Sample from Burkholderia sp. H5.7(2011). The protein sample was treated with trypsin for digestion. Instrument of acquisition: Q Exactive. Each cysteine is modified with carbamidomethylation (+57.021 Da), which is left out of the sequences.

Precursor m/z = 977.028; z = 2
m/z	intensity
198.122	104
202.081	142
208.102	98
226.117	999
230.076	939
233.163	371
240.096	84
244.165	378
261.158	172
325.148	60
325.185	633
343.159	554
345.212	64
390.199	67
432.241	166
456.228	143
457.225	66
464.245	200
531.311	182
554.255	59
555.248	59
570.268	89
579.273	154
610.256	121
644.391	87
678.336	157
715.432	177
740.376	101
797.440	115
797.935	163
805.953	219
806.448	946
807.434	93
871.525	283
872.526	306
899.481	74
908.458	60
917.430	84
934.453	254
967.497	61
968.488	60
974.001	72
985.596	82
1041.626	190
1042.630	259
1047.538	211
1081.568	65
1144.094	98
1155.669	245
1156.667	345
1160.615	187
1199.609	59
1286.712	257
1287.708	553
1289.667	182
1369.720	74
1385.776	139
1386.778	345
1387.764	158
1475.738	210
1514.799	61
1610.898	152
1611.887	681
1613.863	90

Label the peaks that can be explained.
- y2, 244.165
- y3, 345.212
- y4, 432.241
- y5, 531.311
- y6, 644.391
- y7, 715.432
- y9, 871.525
- y11, 1041.626
- y12, 1155.669
- y13, 1286.712
- y14, 1385.776
- y16, 1610.898
- y16++, 805.953
- b2, 230.076
- b3, 343.159
- y16-NH3++, 797.440
- b3-H2O, 325.148
- a2, 202.081
- int. PQV, 325.185
- int. PQVM, 456.228
- int. PQVMN, 570.268
- y16-NH3++ M+1, 797.935
- y9 M+1, 872.526
- y12 M+1, 1156.667

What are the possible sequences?
NDIPQVMNGLGVAIVSTPK
Confidence: very strong, 99%

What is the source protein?
Small ribosomal subunit protein uS8 (rpsH, A0A0J5WE48, Burkholderia cepacia), residues 91 to 109 (not unique: other genes encoding it, 1).